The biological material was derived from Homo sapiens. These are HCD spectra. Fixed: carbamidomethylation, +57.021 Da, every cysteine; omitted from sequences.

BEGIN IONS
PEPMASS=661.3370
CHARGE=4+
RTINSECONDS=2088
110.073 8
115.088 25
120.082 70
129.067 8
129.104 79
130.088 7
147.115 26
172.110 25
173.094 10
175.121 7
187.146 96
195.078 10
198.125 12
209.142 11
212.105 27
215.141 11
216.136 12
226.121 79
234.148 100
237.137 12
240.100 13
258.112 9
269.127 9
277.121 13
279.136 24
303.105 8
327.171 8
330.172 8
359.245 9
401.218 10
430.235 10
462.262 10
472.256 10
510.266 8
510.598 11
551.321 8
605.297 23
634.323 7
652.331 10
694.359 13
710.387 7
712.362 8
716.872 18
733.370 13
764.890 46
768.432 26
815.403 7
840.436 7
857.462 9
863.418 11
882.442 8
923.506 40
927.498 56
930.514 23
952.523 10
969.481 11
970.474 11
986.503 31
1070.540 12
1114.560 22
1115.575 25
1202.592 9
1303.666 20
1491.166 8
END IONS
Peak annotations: 147.12 is y1, 234.15 is y2, 462.26 is y4, 927.50 is y8, 1115.58 is y10, 1202.59 is y11, 1303.67 is y12, 652.33 is y12 2+, 764.89 is y14 2+, 510.27 is y14 3+, 172.11 is b1, 129.10 is y1-H2O, 130.09 is y1-NH3, 216.14 is y2-H2O, 712.36 is b12-NH3 2+, 327.17 is internal PQT, 694.36 is internal PPRDLD, 120.08 is F immonium, 510.60 is y14 3+ iso1
Plausible peptides: {"(carb)-KIPKEAFEQPQTSSTPPRDLDSK": "fairly high, 90%"}
Formula: C114H184N32O40 | Calculated mass: 2641.3348 Da | Share of listed intensity explained: 42% | Bond coverage: 9 of 22